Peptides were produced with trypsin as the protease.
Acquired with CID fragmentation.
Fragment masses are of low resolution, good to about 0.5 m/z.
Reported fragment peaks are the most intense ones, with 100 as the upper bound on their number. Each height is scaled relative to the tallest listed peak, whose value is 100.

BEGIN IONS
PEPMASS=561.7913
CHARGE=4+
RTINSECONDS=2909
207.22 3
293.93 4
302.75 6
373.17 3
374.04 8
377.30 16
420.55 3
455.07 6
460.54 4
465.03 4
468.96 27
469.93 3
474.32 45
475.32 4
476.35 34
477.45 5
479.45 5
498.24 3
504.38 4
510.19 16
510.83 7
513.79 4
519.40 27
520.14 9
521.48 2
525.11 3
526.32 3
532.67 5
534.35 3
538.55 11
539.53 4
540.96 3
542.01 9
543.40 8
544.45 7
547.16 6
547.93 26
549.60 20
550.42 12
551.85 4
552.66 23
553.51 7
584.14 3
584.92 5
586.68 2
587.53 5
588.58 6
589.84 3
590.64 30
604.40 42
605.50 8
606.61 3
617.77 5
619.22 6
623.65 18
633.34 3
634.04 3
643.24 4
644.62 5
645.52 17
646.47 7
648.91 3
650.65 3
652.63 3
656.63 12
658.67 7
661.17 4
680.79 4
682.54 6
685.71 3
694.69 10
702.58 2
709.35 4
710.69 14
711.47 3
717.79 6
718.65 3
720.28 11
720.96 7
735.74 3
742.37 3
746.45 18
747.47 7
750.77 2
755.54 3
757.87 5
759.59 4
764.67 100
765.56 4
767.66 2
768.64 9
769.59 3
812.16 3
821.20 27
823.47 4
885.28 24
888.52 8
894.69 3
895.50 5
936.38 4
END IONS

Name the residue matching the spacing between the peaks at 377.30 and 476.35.
Peak-to-peak difference 99.05; matches valine (V), residue mass 99.07.

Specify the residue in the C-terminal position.
Arginine, written R.

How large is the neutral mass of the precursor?
2243.136 Da, obtained as 4 × (m/z − 1.00728).

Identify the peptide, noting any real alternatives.
LKNEGSDLAEKVNELQVSDR
Posterior probability: 0.99
Could also be: nothing close

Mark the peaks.
764.67 → b14^2
604.40 → y5
476.35 → y4
590.64 → b16^3
821.20 → b15^2
547.93 → b15^3
885.28 → b16^2
623.65 → b17^3
377.30 → y3
510.19 → b14^3
694.69 → y12^2
605.50 → y5 13C
477.45 → y4 13C

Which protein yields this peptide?
Dolichyl-diphosphooligosaccharide--protein glycosyltransferase subunit 1 (CGI_10023347, K1QWZ6), residues 531 to 550 (shared; other genes: 3).

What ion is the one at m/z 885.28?
m/z 885.28 is identified as b16^2, representing the first 16 residues (LKNEGSDLAEKVNELQ), charge 2+.